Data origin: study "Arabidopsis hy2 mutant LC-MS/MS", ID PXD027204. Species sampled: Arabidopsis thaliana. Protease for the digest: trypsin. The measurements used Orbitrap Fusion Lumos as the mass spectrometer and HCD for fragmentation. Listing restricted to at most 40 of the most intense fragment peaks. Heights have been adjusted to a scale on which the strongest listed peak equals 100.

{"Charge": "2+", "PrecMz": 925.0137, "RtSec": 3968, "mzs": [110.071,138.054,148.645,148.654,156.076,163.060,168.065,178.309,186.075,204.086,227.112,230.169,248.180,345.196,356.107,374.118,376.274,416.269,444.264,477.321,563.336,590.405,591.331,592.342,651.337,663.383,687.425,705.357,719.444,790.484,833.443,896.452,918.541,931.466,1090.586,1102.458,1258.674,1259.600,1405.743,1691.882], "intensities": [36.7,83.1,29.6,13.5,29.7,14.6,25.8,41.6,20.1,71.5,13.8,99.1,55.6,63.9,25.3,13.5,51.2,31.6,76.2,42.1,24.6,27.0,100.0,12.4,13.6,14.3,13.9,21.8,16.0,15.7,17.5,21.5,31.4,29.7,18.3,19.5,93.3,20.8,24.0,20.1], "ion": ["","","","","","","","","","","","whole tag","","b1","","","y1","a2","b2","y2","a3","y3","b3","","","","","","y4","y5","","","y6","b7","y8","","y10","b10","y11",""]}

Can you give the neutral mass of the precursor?
The calculation (m/z − 1.00728) × 2 returns 1848.013 Da.

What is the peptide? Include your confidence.
[TMT6plex]-DVFPAGDQAEITK[TMT6plex]
Estimated confidence: 99%

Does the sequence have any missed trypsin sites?
The peptide contains none.

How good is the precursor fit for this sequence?
Computed m/z 925.0090, giving +5.1 ppm error.